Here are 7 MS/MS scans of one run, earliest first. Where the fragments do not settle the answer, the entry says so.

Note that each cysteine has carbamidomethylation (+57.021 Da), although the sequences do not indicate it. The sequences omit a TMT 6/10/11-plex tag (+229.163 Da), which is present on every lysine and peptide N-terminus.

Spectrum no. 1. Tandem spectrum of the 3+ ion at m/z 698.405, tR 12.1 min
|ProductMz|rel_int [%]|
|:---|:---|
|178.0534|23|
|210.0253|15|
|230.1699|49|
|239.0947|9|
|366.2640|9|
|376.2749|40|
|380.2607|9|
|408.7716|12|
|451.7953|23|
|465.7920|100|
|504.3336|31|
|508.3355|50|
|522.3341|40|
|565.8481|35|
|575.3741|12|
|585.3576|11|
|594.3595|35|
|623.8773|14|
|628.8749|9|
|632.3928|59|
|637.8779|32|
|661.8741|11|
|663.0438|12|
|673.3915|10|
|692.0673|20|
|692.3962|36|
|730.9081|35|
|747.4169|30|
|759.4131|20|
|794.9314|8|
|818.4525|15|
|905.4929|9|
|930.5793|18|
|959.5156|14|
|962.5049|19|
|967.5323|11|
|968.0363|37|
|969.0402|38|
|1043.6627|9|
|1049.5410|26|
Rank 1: not identified

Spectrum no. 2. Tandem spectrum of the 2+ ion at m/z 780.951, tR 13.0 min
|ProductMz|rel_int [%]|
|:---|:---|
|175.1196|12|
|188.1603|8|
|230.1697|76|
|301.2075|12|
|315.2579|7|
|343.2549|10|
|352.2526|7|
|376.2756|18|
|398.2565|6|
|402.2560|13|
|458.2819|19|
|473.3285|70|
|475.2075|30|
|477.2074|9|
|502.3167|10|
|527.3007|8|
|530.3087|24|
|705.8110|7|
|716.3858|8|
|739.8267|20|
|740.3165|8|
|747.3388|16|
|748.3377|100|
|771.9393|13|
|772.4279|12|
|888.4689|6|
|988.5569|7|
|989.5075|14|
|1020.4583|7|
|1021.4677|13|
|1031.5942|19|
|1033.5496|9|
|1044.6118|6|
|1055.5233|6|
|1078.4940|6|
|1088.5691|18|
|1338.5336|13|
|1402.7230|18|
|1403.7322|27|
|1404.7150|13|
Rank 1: ATQPSSSTVPK (confidence 0.85)
Fragment annotation: intact tag 230.1697, y_2 473.3285, b_3 530.3087, y_8 1031.5942, b_9 1088.5691, y_1 376.2756, b_8 989.5075, precursor-H2O^2+ 771.9393, b_2 402.2560, precursor-NH3^2+ 772.4279, b_1 301.2075, a_3 502.3167, b_7 888.4689

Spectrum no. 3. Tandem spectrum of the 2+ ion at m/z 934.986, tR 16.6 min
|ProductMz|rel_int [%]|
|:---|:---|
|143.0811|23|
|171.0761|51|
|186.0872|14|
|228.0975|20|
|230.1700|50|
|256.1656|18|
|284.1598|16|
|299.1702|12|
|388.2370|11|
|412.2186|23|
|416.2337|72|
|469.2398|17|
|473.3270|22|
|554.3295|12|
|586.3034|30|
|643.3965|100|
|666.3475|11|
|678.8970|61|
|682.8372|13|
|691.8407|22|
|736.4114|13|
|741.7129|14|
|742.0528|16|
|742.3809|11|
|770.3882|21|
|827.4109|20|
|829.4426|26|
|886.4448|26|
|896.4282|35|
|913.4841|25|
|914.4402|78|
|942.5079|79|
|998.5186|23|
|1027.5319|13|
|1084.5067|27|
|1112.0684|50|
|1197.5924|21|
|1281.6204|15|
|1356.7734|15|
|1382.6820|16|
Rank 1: not identified

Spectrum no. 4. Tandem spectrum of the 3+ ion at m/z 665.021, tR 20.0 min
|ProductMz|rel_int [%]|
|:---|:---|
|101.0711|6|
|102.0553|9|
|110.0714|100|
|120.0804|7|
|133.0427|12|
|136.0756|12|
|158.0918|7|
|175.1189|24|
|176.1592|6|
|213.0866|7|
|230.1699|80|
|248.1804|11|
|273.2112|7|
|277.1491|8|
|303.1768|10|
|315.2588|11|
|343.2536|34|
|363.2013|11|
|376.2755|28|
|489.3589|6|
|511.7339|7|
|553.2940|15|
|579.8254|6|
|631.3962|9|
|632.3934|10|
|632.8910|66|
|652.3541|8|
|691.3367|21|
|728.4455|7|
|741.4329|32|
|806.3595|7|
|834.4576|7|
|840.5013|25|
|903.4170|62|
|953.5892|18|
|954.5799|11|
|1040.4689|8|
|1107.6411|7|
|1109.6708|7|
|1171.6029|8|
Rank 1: IPATEVLHPDASTEQR (confidence 0.98)
Fragment annotation: immonium H 110.0714, intact tag 230.1699, y_8 903.4170, b_1 343.2536, b_5 741.4329, b_6 840.5013, y_1 175.1189, y_6 691.3367, b_7 953.5892, a_1 315.2588, y_2 303.1768, immonium E 102.0553, y_9 1040.4689, internal-PD 213.0866, y_1-NH3 158.0918, y_7 806.3595, y_9-H2O^2+ 511.7339, immonium Q 101.0711

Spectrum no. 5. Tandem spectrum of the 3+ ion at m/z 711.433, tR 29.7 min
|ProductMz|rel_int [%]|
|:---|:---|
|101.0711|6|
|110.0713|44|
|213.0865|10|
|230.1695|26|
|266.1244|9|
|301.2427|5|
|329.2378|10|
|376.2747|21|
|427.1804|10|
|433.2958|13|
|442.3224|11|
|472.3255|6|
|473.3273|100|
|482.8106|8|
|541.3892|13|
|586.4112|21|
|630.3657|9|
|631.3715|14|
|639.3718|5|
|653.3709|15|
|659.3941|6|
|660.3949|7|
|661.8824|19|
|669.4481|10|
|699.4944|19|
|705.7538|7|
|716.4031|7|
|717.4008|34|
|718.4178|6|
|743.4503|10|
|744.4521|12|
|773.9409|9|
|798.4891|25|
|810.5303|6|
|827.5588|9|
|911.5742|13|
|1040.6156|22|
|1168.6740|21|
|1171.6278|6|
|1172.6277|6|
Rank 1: VLVQELEQHQLLPK (confidence 0.99)
Fragment annotation: y_2 473.3273, immonium H 110.0713, b_10^2+ 717.4008, intact tag 230.1695, b_5 798.4891, b_7 1040.6156, y_3 586.4112, b_8 1168.6740, y_1 376.2747, y_4 699.4944, b_9^2+ 653.3709, b_6 911.5742, b_3 541.3892, b_2 442.3224, b_1 329.2378, b_4 669.4481, internal-QH 266.1244, b_11^2+ 773.9409, y_5 827.5588, y_6^2+ 482.8106, precursor-NH3^3+ 705.7538, y_5-NH3 810.5303, immonium Q 101.0711, y_9-NH3^2+ 659.3941, a_1 301.2427

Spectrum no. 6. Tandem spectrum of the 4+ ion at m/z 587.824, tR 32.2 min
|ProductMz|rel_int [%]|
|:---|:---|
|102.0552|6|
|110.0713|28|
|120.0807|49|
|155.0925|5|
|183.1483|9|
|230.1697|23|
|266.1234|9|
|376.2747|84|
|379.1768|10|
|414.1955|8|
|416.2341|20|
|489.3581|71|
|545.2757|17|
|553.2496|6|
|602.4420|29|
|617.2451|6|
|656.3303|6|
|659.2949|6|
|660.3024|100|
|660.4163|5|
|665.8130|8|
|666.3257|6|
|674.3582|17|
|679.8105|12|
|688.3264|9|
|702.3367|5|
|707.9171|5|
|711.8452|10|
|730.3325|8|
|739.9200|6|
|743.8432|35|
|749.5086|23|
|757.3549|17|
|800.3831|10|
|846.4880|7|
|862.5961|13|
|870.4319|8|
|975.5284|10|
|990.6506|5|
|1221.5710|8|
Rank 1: ADEDPIM(ox)GFHQIFLLK (confidence 0.99)
Fragment annotation: b_4 660.3024, y_1 376.2747, y_2 489.3581, immonium F 120.0807, b_11^2+ 743.8432, y_3 602.4420, immonium H 110.0713, intact tag 230.1697, y_4 749.5086, b_2 416.2341, b_5 757.3549, b_3 545.2757, y_5 862.5961, b_10^2+ 679.8105, b_12^2+ 800.3831, internal-HQ 266.1234, b_9 1221.5710, b_6 870.4319, y_10^2+ 739.9200, immonium E 102.0552, y_10-CH4SO^2+ 707.9171, y_6 990.6506

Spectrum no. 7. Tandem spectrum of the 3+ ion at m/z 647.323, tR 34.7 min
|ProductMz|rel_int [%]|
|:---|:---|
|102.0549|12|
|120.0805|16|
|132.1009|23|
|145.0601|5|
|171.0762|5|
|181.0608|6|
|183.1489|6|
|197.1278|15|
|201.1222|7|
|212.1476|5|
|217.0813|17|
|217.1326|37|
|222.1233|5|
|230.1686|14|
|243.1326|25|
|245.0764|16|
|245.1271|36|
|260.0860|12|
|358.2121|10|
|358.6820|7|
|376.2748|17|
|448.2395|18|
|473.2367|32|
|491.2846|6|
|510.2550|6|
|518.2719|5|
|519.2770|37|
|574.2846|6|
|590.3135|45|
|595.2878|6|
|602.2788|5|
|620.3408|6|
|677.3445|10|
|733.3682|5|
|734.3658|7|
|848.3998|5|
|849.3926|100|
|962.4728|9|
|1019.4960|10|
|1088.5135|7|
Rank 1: SMAASGDLGSTPFLDEL (confidence 0.99)
Fragment annotation: b_7 849.3926, b_4 590.3135, internal-PF-CO 217.1326, b_3 519.2770, internal-PF 245.1271, internal-PFLD 473.2367, y_2-H2O 243.1326, y_1 132.1009, b_2 448.2395, internal-DE-CO 217.0813, internal-DE 245.0764, immonium F 120.0805, intact tag 230.1686, immonium E 102.0549, internal-SGD 260.0860, b_5 677.3445, b_9 1019.4960, internal-PFL 358.2121, b_8 962.4728, b_10-H2O 1088.5135, b_6 734.3658, a_3 491.2846, y_6 733.3682, internal-PFLDE 602.2788, internal-SG 145.0601

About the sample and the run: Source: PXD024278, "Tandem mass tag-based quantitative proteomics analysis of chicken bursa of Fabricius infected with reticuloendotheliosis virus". The sample was obtained from Gallus gallus. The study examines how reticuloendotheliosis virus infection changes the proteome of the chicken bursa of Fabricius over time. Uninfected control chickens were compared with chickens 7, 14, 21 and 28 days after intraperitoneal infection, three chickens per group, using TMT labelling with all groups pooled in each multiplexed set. Sample conditions: strain: specific-pathogen-free chicken; material: bursa of Fabricius; fraction: 5. The protease here was trypsin. Peptides were fragmented with HCD and the spectra were recorded on Q Exactive Plus.